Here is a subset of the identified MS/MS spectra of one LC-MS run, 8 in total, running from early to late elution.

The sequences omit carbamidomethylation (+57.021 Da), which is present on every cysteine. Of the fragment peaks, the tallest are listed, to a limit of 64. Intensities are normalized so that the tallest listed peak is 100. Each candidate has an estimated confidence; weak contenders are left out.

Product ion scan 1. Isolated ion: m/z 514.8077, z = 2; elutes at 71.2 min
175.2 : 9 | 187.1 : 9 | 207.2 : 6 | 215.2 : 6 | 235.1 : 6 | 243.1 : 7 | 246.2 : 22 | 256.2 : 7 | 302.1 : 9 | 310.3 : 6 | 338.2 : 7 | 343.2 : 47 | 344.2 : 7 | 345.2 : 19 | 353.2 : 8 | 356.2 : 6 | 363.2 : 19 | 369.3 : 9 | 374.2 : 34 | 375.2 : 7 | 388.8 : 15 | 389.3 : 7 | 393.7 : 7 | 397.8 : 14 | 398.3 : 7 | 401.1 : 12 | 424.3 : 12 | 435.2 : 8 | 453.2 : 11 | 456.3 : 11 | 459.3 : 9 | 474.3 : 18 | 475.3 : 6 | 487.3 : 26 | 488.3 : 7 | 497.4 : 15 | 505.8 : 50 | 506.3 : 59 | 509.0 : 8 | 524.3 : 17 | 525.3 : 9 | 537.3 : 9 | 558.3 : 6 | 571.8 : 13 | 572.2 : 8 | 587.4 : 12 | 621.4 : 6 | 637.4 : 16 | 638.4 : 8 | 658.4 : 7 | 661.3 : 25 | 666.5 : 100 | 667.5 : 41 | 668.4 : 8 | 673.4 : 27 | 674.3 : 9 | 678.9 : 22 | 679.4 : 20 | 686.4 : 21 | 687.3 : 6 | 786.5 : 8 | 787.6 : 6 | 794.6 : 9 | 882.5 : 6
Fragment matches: y2 +VK (246.2), y3 +P (343.2), y4 +L (456.3), y6 +PL (666.5), y7 +Q (794.6), y7(2+) (397.8), b2 +FS (235.1), b3 +Q (363.2), b6 +PLL (686.4), b8 +PV (882.5), b3-H2O (345.2), a2 (207.2), a6 (658.4), prec-H2O(2+) (505.8), y6 M+1 (667.5), b6 M+1 (687.3)
Ranked matches:
  FSQPLLPVK | high, 99%
Theoretical neutral mass: 1027.6066 Da
Mass error: -5.6 ppm
Protein: Major facilitator superfamily (MFS) profile domain-containing protein (AB1Y20_009037, A0AB34K3P3)
Species: Prymnesium parvum

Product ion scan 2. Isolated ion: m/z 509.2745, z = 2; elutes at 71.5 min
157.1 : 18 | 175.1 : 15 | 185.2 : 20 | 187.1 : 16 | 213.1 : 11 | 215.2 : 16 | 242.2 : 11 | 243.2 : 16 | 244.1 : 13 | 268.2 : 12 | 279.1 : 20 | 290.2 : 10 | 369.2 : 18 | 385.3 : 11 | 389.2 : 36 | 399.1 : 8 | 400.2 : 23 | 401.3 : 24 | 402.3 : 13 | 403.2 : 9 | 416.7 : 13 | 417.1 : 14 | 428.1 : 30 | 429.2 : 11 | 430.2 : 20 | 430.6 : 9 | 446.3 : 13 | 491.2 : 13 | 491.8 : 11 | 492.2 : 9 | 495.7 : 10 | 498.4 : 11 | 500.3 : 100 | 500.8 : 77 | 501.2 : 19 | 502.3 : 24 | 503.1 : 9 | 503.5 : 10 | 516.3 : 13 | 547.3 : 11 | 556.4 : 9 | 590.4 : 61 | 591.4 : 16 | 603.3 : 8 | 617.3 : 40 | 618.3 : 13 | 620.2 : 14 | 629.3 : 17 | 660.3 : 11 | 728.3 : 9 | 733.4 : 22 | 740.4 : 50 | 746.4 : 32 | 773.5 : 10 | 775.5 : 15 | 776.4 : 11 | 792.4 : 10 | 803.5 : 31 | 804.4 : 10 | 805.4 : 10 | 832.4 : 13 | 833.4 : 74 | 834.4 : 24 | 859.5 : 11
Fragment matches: y1 +R (175.1), y3 +LT (389.2), y4 +G (446.3), y6 +GS (590.4), y7 +W (776.4), y8 +G (833.4), b2 +AL (185.2), b3 +G (242.2), b4 +W (428.1), b7 +GSG (629.3), y5-NH3 (516.3), a2 or y1-H2O (157.1), prec-H2O(2+) (500.3), b4 M+1 (429.2), y6 M+1 (591.4), y8 M+1 (834.4)
Ranked matches:
  ALGWGSGLTR | high, 98%
Theoretical neutral mass: 1016.5403 Da
Mass error: -5.8 ppm
Protein: Diacylglycerol kinase (AB1Y20_012187, A0AB34IQH7)
Species: Prymnesium parvum

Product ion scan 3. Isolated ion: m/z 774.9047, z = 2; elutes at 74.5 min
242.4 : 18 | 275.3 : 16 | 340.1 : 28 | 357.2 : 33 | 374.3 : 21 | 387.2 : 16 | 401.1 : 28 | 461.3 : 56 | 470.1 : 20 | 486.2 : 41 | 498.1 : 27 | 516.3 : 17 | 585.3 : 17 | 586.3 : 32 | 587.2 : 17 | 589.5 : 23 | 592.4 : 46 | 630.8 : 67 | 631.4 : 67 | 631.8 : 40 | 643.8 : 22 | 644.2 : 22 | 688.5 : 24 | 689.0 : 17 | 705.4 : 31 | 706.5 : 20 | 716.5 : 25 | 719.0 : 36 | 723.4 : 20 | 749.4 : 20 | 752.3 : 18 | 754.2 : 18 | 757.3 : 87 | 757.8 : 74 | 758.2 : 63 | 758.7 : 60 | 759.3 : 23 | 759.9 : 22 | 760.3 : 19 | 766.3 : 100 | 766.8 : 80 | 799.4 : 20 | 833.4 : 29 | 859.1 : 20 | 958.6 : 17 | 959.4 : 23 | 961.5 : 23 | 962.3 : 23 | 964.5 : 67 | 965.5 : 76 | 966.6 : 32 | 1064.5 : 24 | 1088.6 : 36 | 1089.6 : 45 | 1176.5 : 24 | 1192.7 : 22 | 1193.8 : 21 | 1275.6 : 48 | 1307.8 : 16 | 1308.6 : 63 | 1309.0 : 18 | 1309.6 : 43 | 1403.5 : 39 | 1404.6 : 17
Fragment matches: y2 +QK (275.3), y3 +V (374.3), y4 +S (461.3), y5 +M (592.4), y6 +I (705.4), y7 +Q (833.4), y8 +M (964.5), y10 +EV (1192.7), b3 +LKD (357.2), b4 +E (486.2), b5 +V (585.3), b6 +M (716.5), b9 +QIM (1088.6), b3-NH3 (340.1), y10 M+1 (1193.8)
Ranked matches:
  LKDEVMQIMSVQK | high, 99%
Theoretical neutral mass: 1547.8051 Da
Mass error: -6.6 ppm
Protein: Small ribosomal subunit protein uS5 (AB1Y20_004069, A0AB34J8R8)
Species: Prymnesium parvum

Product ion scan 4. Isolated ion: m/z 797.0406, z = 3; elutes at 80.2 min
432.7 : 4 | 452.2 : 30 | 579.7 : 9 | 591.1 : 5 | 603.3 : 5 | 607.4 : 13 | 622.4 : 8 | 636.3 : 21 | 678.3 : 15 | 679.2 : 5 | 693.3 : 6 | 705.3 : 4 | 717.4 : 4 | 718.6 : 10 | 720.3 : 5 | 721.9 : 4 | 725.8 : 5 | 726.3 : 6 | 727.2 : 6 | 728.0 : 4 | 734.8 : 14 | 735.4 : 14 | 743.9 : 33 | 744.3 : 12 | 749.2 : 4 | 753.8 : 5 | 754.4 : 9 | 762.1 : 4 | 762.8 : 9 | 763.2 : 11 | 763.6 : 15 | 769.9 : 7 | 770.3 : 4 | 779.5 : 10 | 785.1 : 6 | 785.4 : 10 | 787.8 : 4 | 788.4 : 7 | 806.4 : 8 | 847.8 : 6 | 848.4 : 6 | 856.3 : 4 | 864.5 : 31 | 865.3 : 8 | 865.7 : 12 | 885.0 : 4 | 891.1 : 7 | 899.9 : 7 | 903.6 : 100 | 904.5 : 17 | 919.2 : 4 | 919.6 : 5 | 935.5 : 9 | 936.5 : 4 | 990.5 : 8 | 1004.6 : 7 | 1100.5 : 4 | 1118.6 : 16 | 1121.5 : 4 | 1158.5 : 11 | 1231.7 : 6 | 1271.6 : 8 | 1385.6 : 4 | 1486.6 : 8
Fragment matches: y5 (678.3), y7 +GA (806.4), y8 +P (903.6), y8(2+) (452.2), y9 +T (1004.6), y10 +N (1118.6), y11 +I (1231.7), y14(2+) +HAV (769.9), y16(2+) +PY (899.9), b6 (591.1), b11 (1158.5), b11(2+) (579.7), b12 +I (1271.6), b12(2+) (636.3), b13 +N (1385.6), b13(2+) (693.3), b14 +T (1486.6), b14(2+) (743.9), b18(2+) (885.0), y4-H2O (603.3), y7-H2O (788.4), y10-H2O (1100.5), y11-H2O(2+) (607.4), y16-H2O(2+) (891.1), b14-H2O(2+) (734.8), y5 M+1 (679.2), y8 M+1 (904.5)
Ranked matches:
  CGGSTQPYHAVINTPGAGWM(+15.99)IR | fairly high, 90%
Theoretical neutral mass: 2388.1103 Da
Mass error: -4.3 ppm
Protein: Uncharacterized protein (AB1Y20_020492, A0AB34JZH5)
Species: Prymnesium parvum

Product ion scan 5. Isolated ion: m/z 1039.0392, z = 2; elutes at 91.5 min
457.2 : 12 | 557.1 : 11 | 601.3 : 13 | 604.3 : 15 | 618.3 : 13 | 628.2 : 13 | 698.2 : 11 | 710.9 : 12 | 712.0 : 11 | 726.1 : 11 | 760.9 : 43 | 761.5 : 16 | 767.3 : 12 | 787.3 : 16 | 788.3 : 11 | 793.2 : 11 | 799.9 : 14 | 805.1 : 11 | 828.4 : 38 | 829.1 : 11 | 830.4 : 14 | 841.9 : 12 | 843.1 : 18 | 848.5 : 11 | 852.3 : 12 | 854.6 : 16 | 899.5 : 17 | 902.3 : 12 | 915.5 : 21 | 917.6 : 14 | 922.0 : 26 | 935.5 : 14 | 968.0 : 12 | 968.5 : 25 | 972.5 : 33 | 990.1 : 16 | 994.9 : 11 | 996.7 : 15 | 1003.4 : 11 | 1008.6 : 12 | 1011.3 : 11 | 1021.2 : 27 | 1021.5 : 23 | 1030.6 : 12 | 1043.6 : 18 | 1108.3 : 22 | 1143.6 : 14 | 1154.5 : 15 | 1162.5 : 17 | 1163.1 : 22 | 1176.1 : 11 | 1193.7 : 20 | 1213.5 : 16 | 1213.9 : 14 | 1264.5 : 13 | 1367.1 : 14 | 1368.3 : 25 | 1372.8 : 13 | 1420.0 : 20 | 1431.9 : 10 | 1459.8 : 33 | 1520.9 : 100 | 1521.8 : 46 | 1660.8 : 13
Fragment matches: y6 (618.3), y9 +PLS (915.5), y10 +G (972.5), y11 +A (1043.6), y16 (1520.9), y16(2+) (760.9), b9 (935.5), b12 +VAG (1162.5), b14 +PL (1372.8), b15 +S (1459.8), y6-NH3 (601.3), b9-H2O (917.6), y16 M+1 (1521.8)
Ranked matches:
  EAQDLPPLAVAGPLSPSSAEK | fairly high, 90%
Theoretical neutral mass: 2076.0739 Da
Mass error: -4.8 ppm
Protein: Polycystin cation channel PKD1/PKD2 domain-containing protein (AB1Y20_014148, A0AB34IFE0)
Species: Prymnesium parvum

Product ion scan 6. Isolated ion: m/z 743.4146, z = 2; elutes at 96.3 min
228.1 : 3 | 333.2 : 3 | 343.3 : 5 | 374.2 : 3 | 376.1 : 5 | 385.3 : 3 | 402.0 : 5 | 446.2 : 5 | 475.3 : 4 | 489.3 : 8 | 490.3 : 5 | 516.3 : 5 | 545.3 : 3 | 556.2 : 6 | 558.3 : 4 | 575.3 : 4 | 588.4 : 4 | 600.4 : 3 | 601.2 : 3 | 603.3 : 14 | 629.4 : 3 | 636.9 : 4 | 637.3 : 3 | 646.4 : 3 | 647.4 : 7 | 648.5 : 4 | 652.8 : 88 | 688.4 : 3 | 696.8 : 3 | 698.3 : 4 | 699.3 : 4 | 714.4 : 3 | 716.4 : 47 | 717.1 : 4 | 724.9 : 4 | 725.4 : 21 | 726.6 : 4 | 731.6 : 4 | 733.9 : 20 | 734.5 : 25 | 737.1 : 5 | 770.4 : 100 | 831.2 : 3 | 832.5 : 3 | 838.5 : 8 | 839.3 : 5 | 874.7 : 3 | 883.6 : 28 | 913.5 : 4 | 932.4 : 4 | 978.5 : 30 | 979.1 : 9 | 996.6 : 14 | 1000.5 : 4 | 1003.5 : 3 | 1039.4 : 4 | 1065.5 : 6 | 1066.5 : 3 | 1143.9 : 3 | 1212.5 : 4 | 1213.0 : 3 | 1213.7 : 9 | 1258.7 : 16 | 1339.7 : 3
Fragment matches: y8 (770.4), y9 +I (883.6), y10 +L (996.6), y12 +DF (1258.7), b2 +VQ (228.1), b3 +D (343.3), b5 +FL (603.3), b6 +I (716.4), b13 (1339.7), a5 (575.3), a6 (688.4), prec-H2O(2+) (734.5)
Ranked matches:
  VQDFLIPVDAAVAK | fairly high, 90%
Theoretical neutral mass: 1484.8239 Da
Mass error: -6.2 ppm
Protein: Uncharacterized protein (AB1Y20_003898, A0AB34J612)
Species: Prymnesium parvum

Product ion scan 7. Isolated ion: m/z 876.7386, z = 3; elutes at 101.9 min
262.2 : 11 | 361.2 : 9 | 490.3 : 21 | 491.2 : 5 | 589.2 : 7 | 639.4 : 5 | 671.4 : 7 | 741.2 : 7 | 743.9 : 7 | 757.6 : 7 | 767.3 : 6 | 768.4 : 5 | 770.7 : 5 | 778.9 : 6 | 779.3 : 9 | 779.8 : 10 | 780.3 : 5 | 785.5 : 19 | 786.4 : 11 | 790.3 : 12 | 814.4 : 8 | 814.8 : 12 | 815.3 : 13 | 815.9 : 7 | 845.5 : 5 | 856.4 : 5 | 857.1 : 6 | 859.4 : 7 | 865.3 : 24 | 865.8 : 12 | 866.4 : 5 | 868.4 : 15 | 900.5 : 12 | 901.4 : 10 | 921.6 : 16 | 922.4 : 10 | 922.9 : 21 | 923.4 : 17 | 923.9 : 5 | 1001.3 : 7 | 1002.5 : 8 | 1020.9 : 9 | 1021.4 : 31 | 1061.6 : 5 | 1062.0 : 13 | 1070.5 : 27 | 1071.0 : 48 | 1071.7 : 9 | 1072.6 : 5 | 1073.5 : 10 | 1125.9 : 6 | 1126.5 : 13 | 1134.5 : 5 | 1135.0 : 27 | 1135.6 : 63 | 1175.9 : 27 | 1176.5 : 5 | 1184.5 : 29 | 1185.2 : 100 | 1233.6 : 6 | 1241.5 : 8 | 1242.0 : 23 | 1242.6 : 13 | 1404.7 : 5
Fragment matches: y2 +NE (262.2), y3 +V (361.2), y4 +E (490.3), y5 +V (589.2), y7 +PV (785.5), y8 +D (900.5), y21(2+) (1135.6), b14(2+) (779.3), b15(2+) +A (814.8), b16(2+) +T (865.3), b17(2+) +D (922.9), b19(2+) +PV (1020.9), b21(2+) +VE (1135.0), b23(2+) or y23-H2O(2+) (1241.5), y4 M+1 (491.2), y7 M+1 (786.4)
Ranked matches:
  EMPVHISNVAFDSEATDPVVEVNE | fairly high, 90%
Theoretical neutral mass: 2627.2061 Da
Mass error: -4.6 ppm
Protein: KOW domain-containing protein (AB1Y20_008694, A0AB34IRV6)
Species: Prymnesium parvum

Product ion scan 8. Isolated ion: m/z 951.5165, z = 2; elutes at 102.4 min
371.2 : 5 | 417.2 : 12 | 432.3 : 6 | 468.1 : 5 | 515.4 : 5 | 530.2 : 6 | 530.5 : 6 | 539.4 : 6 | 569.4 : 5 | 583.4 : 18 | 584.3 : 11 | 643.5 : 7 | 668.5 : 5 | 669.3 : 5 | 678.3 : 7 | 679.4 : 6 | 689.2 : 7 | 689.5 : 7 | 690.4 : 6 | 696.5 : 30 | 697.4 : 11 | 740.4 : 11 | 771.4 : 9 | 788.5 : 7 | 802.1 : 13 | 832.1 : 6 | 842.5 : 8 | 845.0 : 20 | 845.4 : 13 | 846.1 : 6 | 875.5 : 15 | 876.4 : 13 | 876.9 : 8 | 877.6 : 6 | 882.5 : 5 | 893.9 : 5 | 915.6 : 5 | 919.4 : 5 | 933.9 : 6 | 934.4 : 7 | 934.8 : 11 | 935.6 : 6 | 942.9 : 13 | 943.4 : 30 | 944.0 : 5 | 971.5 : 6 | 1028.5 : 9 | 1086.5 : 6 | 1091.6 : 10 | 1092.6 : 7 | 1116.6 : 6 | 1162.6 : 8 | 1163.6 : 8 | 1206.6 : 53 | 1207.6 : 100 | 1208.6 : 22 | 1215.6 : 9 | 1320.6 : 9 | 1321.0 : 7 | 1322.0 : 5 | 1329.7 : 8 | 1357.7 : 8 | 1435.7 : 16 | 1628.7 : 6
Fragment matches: y4 (432.3), y6 +QE (689.5), y7 +V (788.5), y8 +S (875.5), y11 +PYA (1206.6), y16(2+) (845.4), b6 (583.4), b7 +L (696.5), y7-NH3 (771.4), y10-H2O (1091.6), a7 (668.5), prec-H2O(2+) (942.9), prec-NH3(2+) (943.4), b7 M+1 (697.4)
Ranked matches:
  LVAALDLPYASVQESVAR | fairly high, 90%
Theoretical neutral mass: 1901.0258 Da
Mass error: -3.9 ppm
Protein: Vacuolar protein 8 (AB1Y20_016154, A0AB34JYS8)
Species: Prymnesium parvum

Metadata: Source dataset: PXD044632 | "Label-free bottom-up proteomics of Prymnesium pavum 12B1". Source organism: Prymnesium parvum. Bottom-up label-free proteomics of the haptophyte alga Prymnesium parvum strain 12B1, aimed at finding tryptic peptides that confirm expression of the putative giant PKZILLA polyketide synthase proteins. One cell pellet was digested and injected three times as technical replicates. Sample details: strain: 12B1; material: lyophilized cell pellet; extract: tryptic peptides (urea/SDS lysate). enzyme=trypsin. For these measurements the instrument was Orbitrap Fusion and fragmentation was done by CID. Expect fragment mass errors of up to 0.5 m/z.